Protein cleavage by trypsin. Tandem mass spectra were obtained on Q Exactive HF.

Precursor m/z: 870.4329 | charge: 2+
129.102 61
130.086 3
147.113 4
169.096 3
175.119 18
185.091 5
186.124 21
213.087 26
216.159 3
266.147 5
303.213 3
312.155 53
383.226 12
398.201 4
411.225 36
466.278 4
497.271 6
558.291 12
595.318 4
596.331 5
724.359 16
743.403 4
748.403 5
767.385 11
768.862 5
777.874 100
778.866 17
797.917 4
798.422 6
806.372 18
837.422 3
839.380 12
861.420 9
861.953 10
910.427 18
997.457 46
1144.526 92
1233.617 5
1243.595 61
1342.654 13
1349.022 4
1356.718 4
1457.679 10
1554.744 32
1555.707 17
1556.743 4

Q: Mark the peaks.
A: b2-NH3 = 169.096, y1 = 175.119, int PD-CO = 185.091, b2 = 186.124, int PD = 213.087, b3-NH3 = 266.147, y2 = 303.213, int PDV = 312.155, b4 = 398.201, int PDVV = 411.225, y3 = 466.278, b5 = 497.271, int PDVVF = 558.291, y4 = 595.318, b6 = 596.331, y5 = 724.359, b7 = 743.403, y13-H2O^2 = 768.862, y13^2 = 777.874, y6 = 839.380, precursor-H2O^2 = 861.420, y7 = 910.427, y8 = 997.457, y9 = 1144.526, y10 = 1243.595, y11 = 1342.654, y12 = 1457.679, y13 = 1554.744

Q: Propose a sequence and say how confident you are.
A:
1. GKPDVVFSADEEYKR (secure)